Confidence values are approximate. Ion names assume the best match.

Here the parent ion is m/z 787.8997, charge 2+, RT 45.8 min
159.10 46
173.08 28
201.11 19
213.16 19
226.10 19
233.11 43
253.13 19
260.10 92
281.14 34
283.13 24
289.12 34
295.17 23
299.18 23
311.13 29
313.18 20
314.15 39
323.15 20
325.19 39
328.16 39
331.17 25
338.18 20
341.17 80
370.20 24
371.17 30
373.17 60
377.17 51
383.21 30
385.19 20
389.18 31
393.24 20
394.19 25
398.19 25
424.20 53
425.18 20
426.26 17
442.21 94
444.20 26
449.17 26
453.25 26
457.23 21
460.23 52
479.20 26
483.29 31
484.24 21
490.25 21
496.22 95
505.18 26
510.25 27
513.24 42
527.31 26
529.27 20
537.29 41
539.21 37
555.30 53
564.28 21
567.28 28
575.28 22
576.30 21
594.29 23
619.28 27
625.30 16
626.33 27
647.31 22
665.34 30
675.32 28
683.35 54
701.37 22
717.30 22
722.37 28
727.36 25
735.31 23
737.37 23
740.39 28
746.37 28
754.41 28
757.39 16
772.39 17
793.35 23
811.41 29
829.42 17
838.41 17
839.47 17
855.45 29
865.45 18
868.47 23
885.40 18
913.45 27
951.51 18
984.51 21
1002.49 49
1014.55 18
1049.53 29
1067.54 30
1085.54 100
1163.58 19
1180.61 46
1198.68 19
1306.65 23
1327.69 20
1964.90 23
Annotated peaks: b11+ 1085.54, b4-H2O+ 442.21, b3-H2O+ 341.17, internal LSGD 373.17, b6-H2O+ 683.35, b5-H2O+ 555.30, b4+ 460.23, y4+ 377.17, y11+ 1002.49, b12-H2O+ 1180.61, y2+ 233.11, internal QGAA 328.16, internal GAAN 314.15, internal TWT 389.18, b11-H2O+ 1067.54, b8-H2O+ 811.41, y8+ 746.37, y7+ 675.32, internal IQGA 370.20, b6+ 701.37, y5+ 490.25, b8+ 829.42
Best match: ATWTIQGAANALSGDV
Conf.: high
Alternative assignments: none found
PTMs: none; Calculated monoisotopic mass: 1573.7736 Da; Mass error: +7.1 ppm; Share of listed intensity explained: 32%; Source protein: Transferrin receptor protein 1 (TFRC, P02786); Position in protein: 738-753; Species: Homo sapiens

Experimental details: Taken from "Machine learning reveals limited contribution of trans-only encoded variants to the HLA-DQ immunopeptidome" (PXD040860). Sample organism: Homo sapiens. Recorded for this sample: run type: fraction series; strain: IHW09043; material: HLA-homozygous B lymphoblastoid cells; medium: RPMI with 15% fetal bovine serum and sodium pyruvate; extract: HLA-DQ-bound peptides (SPVL3 antibody affinity eluate); fraction: RP-HPLC fraction 25. Protease treatment was omitted before the peptides were measured. MS instrument: TripleTOF 5600.